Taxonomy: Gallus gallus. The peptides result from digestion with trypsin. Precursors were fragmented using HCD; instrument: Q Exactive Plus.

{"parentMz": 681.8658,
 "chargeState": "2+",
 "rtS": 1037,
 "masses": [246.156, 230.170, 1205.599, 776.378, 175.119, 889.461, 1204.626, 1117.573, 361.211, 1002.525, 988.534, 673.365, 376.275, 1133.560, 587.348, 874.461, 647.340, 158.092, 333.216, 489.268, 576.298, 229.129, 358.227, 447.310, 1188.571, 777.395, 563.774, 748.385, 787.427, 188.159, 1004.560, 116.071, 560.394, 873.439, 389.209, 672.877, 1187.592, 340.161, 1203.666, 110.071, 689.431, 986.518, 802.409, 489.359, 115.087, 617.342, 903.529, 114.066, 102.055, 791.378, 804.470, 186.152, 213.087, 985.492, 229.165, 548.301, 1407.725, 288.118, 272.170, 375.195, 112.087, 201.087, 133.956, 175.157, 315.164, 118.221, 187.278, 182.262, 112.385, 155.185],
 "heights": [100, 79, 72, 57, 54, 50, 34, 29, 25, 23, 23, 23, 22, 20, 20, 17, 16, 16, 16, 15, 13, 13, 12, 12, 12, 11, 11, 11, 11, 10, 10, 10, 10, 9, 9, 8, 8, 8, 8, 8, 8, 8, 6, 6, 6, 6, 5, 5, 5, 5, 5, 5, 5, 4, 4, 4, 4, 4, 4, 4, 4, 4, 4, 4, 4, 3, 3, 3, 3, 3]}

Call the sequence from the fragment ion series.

The precursor appears at m/z 681.8658 with charge 2+; its neutral mass is 1361.717 Da.

The y series goes from the C-terminus, and its starting value is water plus a proton (19.018):
y1 175.119: +156.101 = R
y2 246.156: +71.037 = A
y3 375.195: +129.039 = E
y5 587.348: +212.153 = tentatively L/I + V, order unknown
y7 787.427: +200.079 = tentatively A + E, order unknown
y8 874.461: +87.034 = S
y9 1002.525: +128.064 = Q
End of the y ladder to MH+: 360.20 = M with the terminal +229.16

From a start of one proton (1.007), the b ions read from the N-terminal end:
b1 361.211: +360.204 = M with the terminal +229.16
b2 489.268: +128.057 = Q
b3 576.298: +87.030 = S
b4 647.340: +71.042 = A
b5 776.378: +129.038 = E
b6 889.461: +113.083 = L/I
b7 988.534: +99.073 = V
b8 1117.573: +129.039 = E
Mass difference, last b ion to MH+ minus H2O: 227.14 = tentatively A + R, or L/I + N, or Q + V, order unknown

Record: peptide [+229.1629]-MQSAELVEAR, matched; mass 1361.718 Da, calculated. The masses do not tell L from I, so that choice is not read from the ladders.

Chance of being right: 0.99
Ions assigned: [(175.119, "y1"), (246.156, "y2"), (375.195, "y3"), (587.348, "y5"), (787.427, "y7"), (874.461, "y8"), (1002.525, "y9"), (361.211, "b1"), (489.268, "b2"), (576.298, "b3"), (647.340, "b4"), (776.378, "b5"), (889.461, "b6"), (988.534, "b7"), (1117.573, "b8"), (158.092, "y1-NH3"), (229.129, "y2-NH3"), (985.492, "y9-NH3"), (333.216, "a1"), (548.301, "a3"), (748.385, "a5"), (201.087, "int(AE)"), (288.118, "int(SAE)"), (102.055, "immonium E"), (112.087, "immonium R-NH3"), (230.170, "cleaved tag")]